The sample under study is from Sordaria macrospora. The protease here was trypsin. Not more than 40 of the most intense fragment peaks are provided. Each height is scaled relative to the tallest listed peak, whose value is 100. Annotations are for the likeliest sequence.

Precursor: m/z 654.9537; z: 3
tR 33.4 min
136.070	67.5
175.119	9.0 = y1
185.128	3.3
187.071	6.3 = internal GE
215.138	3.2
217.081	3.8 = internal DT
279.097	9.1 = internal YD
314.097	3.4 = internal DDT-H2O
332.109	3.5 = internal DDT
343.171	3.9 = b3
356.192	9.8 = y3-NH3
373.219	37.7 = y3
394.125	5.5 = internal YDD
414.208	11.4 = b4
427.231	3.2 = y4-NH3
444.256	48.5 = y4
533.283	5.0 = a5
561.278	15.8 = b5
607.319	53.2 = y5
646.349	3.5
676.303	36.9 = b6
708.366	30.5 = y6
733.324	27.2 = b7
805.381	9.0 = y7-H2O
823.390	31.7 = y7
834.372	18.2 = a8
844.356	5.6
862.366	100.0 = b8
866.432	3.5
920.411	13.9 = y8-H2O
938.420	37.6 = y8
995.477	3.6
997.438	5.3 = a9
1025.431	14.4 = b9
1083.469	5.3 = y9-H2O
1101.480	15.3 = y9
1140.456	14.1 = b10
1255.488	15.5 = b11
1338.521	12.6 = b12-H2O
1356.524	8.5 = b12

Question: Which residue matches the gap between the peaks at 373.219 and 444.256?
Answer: The gap comes to 71.037. The residue that fits is alanine (A), residue mass 71.037.

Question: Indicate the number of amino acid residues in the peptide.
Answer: Peptide length = 17 residues.

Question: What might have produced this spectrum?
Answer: RGEAFDGEYDDTYAPTR
Confidence: confident
Other contenders: none close

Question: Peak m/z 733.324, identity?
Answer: The peak at m/z 733.324 belongs to b7, i.e. the first 7 residues (RGEAFDG), charge 1+.